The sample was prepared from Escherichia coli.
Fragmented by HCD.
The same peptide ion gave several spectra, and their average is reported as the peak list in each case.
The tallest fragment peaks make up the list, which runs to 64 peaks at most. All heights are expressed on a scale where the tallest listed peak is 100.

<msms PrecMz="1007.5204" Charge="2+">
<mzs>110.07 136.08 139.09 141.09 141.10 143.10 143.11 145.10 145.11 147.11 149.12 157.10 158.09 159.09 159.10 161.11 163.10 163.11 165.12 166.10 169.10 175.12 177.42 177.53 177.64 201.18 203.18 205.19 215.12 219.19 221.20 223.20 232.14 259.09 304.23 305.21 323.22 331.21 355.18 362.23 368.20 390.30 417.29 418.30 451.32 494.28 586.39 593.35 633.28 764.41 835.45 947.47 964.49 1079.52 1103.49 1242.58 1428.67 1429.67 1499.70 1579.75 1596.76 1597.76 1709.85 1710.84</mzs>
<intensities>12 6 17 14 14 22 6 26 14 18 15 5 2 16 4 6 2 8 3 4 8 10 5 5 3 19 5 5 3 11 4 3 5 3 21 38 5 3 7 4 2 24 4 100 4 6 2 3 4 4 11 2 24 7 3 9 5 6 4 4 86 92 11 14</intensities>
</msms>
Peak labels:
ion	m/z
imm. Y	136.08
int. PA-28	141.10
int. VG	157.10
y1-17	158.09
imm. W	159.09
int. PA	169.10
y1	175.12
y2-17	215.12
y2	232.14
tag ion	305.21
y3	331.21
int. PAW	355.18
a1	390.30
b1	418.30
y4	494.28
b3	586.39
y5	593.35
y7	764.41
y8	835.45
y9	964.49
y10	1079.52
y11	1242.58
y12	1428.67
y12 iso1	1429.67
y13	1499.70
y14	1596.76
y14 iso1	1597.76
Match: [iTRAQ8plex]-IPAWYDEAGNVYVGR (0.99)
Elemental formula: C86[13C]7H136N23[15N]O26
Protein: Valine--tRNA ligase (valS, P07118)
Location: 435-449
Taxon: Escherichia coli
Order not fixed by the main ion series: G9-N10